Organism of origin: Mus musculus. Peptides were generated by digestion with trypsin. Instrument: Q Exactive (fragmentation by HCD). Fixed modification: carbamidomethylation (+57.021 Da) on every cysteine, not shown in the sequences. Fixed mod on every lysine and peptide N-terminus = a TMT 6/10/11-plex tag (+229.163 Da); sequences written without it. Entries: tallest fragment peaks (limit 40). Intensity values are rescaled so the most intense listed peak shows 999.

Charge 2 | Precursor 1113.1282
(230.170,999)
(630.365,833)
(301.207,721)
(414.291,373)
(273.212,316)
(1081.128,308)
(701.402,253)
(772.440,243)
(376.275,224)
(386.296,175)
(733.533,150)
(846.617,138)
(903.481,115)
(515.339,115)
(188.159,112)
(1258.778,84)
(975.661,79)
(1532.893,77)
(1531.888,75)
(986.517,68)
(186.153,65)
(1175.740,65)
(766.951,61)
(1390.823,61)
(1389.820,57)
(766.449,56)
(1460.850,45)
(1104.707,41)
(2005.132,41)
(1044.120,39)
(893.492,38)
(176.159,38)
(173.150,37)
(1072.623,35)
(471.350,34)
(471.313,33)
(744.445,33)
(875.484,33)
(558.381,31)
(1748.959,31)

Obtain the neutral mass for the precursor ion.
With 1.00728 as the proton mass, (m/z − 1.00728) × 2 = 2224.242 Da.

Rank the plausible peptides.
AITDAAMM[Oxidation]AEELKK
How sure: highly likely, 95%

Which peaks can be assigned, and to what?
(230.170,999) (cleaved tag)
(630.365,833) (b(4))
(301.207,721) (b(1))
(414.291,373) (b(2))
(273.212,316) (a(1))
(1081.128,308) (precursor-CH4SO++)
(701.402,253) (b(5))
(772.440,243) (b(6))
(376.275,224) (y(1))
(386.296,175) (a(2))
(733.533,150) (y(2))
(846.617,138) (y(3))
(903.481,115) (b(7))
(515.339,115) (b(3))
(188.159,112) (n/a)
(1258.778,84) (y(7)-CH4SO)
(975.661,79) (y(4))
(1532.893,77) (y(10)-CH4SO isotope)
(1531.888,75) (y(10)-CH4SO)
(986.517,68) (b(8)-CH4SO)
(186.153,65) (n/a)
(1175.740,65) (y(6))
(766.951,61) (n/a)
(1390.823,61) (y(8)-CH4SO isotope)
(1389.820,57) (y(8)-CH4SO)
(766.449,56) (n/a)
(1460.850,45) (y(9)-CH4SO)
(1104.707,41) (y(5))
(2005.132,41) (n/a)
(1044.120,39) (n/a)
(893.492,38) (n/a)
(176.159,38) (n/a)
(173.150,37) (n/a)
(1072.623,35) (n/a)
(471.350,34) (int. LK)
(471.313,33) (n/a)
(744.445,33) (a(6))
(875.484,33) (a(7))
(558.381,31) (n/a)
(1748.959,31) (n/a)